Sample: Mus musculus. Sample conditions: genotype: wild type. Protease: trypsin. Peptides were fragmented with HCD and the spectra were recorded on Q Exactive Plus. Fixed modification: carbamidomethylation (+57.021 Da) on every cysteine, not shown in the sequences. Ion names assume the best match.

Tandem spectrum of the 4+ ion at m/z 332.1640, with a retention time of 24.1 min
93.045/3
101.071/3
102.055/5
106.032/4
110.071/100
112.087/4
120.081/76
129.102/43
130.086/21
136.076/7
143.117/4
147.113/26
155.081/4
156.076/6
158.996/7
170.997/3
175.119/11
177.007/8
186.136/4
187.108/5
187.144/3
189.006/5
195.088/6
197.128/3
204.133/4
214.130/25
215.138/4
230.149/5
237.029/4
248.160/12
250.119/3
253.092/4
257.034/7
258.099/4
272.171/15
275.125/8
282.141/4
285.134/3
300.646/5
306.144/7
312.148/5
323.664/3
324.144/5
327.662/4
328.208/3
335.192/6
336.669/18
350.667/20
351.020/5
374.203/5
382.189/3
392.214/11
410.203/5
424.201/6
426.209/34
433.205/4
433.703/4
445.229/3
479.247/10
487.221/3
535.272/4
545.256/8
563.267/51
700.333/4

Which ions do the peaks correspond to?
H immonium (110.071), R-17 immonium (112.087), F immonium (120.081), y1-18 (129.102), y1-17 (130.086), y1 (147.113), GP internal (155.081), a2 (186.136), b2 (214.130), y2-18 (230.149), y2 (248.160), DH internal (253.092), HH internal (275.125), b5^2 (282.141), HF internal (285.134), b8^3 (312.148), precursor-18^4 (327.662), y3 (335.192), b6^2 (350.667), y4-18 (374.203), y7^2 (382.189), y4 (392.214), b7^2 (424.201), b4 (426.209), y5 (479.247), b9-18^2 (487.221), a5 (535.272), b5-18 (545.256), b5 (563.267), b6 (700.333)

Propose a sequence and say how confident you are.
RGPDHHFSGSTK
Conf.: very strong
Runners-up: nothing close

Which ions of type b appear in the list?
b2, b4, b5, b6, b7 and b8.